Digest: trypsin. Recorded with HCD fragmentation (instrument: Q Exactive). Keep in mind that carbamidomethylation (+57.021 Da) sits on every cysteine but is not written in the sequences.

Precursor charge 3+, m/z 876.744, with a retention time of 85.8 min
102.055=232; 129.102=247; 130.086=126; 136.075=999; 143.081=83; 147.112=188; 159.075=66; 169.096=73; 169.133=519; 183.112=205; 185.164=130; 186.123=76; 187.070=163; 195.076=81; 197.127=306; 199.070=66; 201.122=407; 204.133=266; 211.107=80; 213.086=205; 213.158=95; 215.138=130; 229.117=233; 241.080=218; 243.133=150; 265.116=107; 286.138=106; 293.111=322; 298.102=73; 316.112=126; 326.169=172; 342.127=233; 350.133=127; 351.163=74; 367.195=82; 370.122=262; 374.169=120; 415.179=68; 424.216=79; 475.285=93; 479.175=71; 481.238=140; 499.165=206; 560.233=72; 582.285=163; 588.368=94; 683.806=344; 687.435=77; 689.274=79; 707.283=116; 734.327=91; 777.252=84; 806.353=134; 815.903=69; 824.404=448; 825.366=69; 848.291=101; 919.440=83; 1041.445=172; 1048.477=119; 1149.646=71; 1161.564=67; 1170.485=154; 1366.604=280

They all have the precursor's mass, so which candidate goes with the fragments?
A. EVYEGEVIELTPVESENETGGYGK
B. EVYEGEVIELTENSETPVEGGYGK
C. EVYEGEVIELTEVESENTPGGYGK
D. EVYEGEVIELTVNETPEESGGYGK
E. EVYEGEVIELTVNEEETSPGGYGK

Option: A; peptide: EVYEGEVIELTPVESENETGGYGK.

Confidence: 99%
Assignments:
y1+	147.112
y2+	204.133
y3+	367.195
y4+	424.216
y5+	481.238
y6+	582.285
y8+	825.366
y10+	1041.445
y11+	1170.485
y13+	1366.604
y13++	683.806
y14++	734.327
b2+	229.117
b6+	707.283
b7+	806.353
b8+	919.440
b9+	1048.477
b10+	1161.564
y1-H2O+	129.102
y1-NH3+	130.086
y2-H2O+	186.123
b2-H2O+	211.107
b3-H2O+	374.169
b5-H2O+	560.233
b6-H2O+	689.274
a1+	102.055
a2+	201.122
int TG	159.075
int PV-CO	169.133
int VI-CO	185.164
int EG	187.070
int PV	197.127
int VI	213.158
int LT	215.138
int IE	243.133
int YE-CO	265.116
int GEV	286.138
int YE	293.111
int EGE-H2O	298.102
int EGE	316.112
int PVE	326.169
int YEG	350.133
int EGEV	415.179
int YEGE	479.175
immonium Y	136.075